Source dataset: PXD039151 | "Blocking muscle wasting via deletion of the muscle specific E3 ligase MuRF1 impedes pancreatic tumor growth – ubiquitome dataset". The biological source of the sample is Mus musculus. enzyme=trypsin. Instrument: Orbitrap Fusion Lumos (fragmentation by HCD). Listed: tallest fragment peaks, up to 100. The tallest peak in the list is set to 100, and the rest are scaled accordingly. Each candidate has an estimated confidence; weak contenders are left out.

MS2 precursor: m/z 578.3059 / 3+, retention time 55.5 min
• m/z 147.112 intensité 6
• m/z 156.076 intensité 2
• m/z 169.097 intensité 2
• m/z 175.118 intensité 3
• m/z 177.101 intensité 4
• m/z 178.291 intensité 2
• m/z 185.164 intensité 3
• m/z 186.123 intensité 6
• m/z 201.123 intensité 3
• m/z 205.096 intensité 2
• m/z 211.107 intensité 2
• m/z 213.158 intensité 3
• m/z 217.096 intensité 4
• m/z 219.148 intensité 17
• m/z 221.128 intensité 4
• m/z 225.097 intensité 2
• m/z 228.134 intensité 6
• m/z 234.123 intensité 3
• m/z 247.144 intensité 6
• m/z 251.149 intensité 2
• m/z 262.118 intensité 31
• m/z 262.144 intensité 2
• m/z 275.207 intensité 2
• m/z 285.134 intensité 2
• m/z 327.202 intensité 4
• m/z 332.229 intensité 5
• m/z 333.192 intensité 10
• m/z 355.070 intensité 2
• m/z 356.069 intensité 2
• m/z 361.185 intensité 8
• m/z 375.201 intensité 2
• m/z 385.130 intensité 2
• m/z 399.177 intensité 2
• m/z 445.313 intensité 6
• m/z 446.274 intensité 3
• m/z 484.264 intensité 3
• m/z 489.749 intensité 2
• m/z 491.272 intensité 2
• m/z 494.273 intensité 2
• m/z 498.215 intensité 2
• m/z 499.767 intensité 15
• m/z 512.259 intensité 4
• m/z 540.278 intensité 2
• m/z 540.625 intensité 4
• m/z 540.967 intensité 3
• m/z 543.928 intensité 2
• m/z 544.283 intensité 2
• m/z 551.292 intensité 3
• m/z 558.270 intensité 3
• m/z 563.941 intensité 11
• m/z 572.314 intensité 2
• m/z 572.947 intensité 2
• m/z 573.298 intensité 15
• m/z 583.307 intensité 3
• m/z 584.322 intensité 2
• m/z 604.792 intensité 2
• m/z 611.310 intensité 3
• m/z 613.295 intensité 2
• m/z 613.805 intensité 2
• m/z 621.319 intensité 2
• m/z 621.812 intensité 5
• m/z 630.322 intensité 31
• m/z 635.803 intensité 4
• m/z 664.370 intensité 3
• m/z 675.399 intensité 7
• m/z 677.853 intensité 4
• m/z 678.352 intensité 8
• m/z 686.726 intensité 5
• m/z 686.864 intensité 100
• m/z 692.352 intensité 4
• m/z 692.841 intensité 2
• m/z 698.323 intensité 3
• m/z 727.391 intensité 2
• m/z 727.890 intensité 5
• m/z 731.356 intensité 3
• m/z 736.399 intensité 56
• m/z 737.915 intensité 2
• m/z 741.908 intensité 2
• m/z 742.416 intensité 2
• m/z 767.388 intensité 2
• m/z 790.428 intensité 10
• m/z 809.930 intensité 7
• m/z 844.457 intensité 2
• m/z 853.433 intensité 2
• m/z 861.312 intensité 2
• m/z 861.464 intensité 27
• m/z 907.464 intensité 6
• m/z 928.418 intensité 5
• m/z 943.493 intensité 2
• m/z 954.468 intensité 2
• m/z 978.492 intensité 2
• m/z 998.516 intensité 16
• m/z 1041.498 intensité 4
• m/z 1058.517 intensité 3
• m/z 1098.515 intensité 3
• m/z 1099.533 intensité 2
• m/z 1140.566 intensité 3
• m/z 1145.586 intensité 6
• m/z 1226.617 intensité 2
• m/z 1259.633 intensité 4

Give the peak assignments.
m/z 147.112: y1 +K
m/z 275.207: y2 +K
m/z 332.229: y3 +G
m/z 445.313: y4 +L
m/z 675.399: y6 +TE
m/z 790.428: y7 +D
m/z 861.464: y8 +A
m/z 998.516: y9 +H
m/z 499.767: y9 2+
m/z 1145.586: y10 +F
m/z 573.298: y10 2+
m/z 1259.633: y11 +N
m/z 630.322: y11 2+
m/z 686.864: y12 2+ +L
m/z 736.399: y13 2+ +V
m/z 809.930: y14 2+ +F
m/z 262.118: b3 +GGF
m/z 361.185: b4 +V
m/z 621.319: y11-H2O 2+
m/z 621.812: y11-NH3 2+
m/z 677.853: y12-H2O 2+
m/z 678.352: y12-NH3 2+
m/z 727.391: y13-H2O 2+
m/z 727.890: y13-NH3 2+
m/z 635.803: b12-H2O 2+
m/z 234.123: a3
m/z 333.192: a4
m/z 177.101: int(GF-CO)
m/z 185.164: int(VL-CO)
m/z 186.123: int(GK)
m/z 205.096: int(GF)
m/z 213.158: int(VL)
m/z 219.148: int(FV-CO)
m/z 228.134: int(LN)
m/z 247.144: int(FV)
m/z 285.134: int(FH)
m/z 327.202: int(VLN)
m/z 375.201: int(LNF)
m/z 399.177: int(NFH)
m/z 512.259: int(LNFH)

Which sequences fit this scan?
GGFVLNFHADTELGKK, probability 0.99

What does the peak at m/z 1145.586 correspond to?
The peak at m/z 1145.586 belongs to y10, i.e. the last 10 residues (FHADTELGKK), charge 1+.

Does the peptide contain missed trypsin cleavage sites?
No cut occurred after K15, so the count is 1.